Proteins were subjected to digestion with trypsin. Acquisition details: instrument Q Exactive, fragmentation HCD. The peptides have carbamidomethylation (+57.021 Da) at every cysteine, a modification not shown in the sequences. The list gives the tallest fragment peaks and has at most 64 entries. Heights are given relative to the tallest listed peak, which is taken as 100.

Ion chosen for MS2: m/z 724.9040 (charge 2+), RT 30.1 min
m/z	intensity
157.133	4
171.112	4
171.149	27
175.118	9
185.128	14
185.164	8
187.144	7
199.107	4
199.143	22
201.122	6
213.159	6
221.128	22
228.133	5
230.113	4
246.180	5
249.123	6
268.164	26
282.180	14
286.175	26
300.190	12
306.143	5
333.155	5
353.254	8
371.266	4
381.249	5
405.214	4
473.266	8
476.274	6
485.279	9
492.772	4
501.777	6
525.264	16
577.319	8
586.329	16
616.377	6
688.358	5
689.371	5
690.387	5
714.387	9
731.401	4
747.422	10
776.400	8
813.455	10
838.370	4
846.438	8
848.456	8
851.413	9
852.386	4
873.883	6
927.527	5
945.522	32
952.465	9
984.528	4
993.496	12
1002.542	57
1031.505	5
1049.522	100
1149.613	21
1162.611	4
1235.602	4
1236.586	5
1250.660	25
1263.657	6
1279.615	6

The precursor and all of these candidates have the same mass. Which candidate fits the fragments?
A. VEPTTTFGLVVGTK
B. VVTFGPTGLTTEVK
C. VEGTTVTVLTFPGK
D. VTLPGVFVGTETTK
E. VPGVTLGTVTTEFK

VVTFGPTGLTTEVK, labeled B. Looking at matched b and y ions, we get 0 for A, 12 for B, 1 for C, 1 for D and 0 for E.

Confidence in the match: very strong, 99%
Ion assignments:
246.180 → y2+
476.274 → y4+
577.319 → y5+
747.422 → y7+
945.522 → y9+
473.266 → y9++
1002.542 → y10+
501.777 → y10++
1149.613 → y11+
1250.660 → y12+
199.143 → b2+
300.190 → b3+
984.528 → y10-H2O+
492.772 → y10-H2O++
282.180 → b3-H2O+
171.149 → a2+
306.143 → internal-TFG
405.214 → internal-VTFG